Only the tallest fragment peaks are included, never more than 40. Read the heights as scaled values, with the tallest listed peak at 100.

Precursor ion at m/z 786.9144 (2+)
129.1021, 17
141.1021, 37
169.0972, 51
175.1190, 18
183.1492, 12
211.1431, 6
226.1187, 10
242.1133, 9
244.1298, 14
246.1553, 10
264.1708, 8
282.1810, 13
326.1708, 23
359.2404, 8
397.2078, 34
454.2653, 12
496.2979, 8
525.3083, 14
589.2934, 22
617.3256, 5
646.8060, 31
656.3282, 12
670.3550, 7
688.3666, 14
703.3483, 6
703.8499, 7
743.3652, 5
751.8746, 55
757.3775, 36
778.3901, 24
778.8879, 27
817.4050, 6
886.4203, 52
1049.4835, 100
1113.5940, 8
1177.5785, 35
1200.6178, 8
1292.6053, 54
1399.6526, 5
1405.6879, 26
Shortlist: {"STAISPDNKNDIAVK": "60%"}
Labelled peaks: 1113.5940 y(10)+; 1200.6178 y(11)+ +S; 129.1021 y(1)-H2O+; 242.1133 b(3)-H2O+; 778.3901 prec-NH3++; 778.8879 prec-NH3++ 13C

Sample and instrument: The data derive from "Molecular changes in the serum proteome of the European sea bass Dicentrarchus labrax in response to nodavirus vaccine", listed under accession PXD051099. Species: Dicentrarchus labrax. Serum proteins run briefly into SDS-PAGE, excised as a single band, trypsin digested; peptides separated by reverse-phase nanoLC (Vanquish Neo) and analysed label-free on an Orbitrap Exploris 480. Recorded for this sample: material: blood serum. The peptides result from digestion with trypsin. Mass spectrometer: Orbitrap Exploris 480.